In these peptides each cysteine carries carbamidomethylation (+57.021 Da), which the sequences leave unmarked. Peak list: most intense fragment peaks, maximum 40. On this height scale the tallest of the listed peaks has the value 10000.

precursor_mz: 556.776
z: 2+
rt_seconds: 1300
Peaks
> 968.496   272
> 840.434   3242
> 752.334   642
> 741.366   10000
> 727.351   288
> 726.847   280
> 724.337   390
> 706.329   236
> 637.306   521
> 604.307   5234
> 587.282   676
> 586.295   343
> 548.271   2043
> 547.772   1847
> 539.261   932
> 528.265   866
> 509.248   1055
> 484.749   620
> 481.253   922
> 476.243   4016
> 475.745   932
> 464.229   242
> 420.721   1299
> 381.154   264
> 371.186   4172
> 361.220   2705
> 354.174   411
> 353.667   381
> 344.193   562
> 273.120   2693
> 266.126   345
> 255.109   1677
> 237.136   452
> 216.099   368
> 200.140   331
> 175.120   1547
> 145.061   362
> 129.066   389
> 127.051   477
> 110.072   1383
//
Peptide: GSQVHQDSVR [0.99]
PTMs: none
Formula: C44H73N17O17
Theoretical neutral mass: 1111.5370 Da
Backbone bonds with an ion: 8 of 9
Protein: Transmembrane protein 44 (TMEM44, Q2T9K0)
Protein's organism: Homo sapiens
Residues whose order the peaks leave open: S8-V9
Fragment assignments:
- Imm-H, 110.072
- b2-H2O+, 127.051
- b2+, 145.061
- y1+, 175.120
- int. SQ, 216.099
- int. VH, 237.136
- b3-H2O+, 255.109
- int. HQ, 266.126
- b3+, 273.120
- y3-NH3+, 344.193
- y3+, 361.220
- y6++, 371.186
- int. HQD, 381.154
- y7++, 420.721
- y8-H2O++, 475.745
- y4+, 476.243
- a5+, 481.253
- y8++, 484.749
- b5+, 509.248
- y9++, 528.265
- p-H2O++, 547.772
- p-H2O++ iso1, 548.271
- y5-H2O+, 586.295
- y5-NH3+, 587.282
- y5+, 604.307
- b6+, 637.306
- y6-NH3+, 724.337
- y6+, 741.366
- b7+, 752.334
- y7+, 840.434
- y8+, 968.496

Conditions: The sample derives from Homo sapiens. Note that fragmentation was by HCD.